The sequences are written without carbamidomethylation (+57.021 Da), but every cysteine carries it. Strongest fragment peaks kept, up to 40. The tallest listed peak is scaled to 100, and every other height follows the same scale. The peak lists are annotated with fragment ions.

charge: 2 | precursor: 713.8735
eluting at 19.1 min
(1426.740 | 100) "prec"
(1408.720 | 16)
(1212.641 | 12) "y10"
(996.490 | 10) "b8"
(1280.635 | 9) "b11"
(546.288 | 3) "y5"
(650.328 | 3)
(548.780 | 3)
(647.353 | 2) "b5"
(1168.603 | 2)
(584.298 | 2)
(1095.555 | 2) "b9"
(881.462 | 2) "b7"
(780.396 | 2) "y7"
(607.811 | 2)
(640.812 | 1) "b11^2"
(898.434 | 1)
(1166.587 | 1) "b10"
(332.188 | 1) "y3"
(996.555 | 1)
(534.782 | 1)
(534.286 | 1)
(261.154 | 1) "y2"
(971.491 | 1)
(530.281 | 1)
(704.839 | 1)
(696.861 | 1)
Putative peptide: VDYLRPHDVANK, 99%
Elemental formula: C63H99N19O19
Monoisotopic mass: 1425.7365 Da
Cleavages seen: 7 of 11
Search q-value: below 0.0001
Precursor neutral mass: 1425.732 Da
Order not fixed by the main ion series: V1-D2, Y3-R5, P6-H7

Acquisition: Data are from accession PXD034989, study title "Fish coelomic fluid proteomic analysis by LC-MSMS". The peptides come from proteins digested with trypsin. Measured on timsTOF Pro.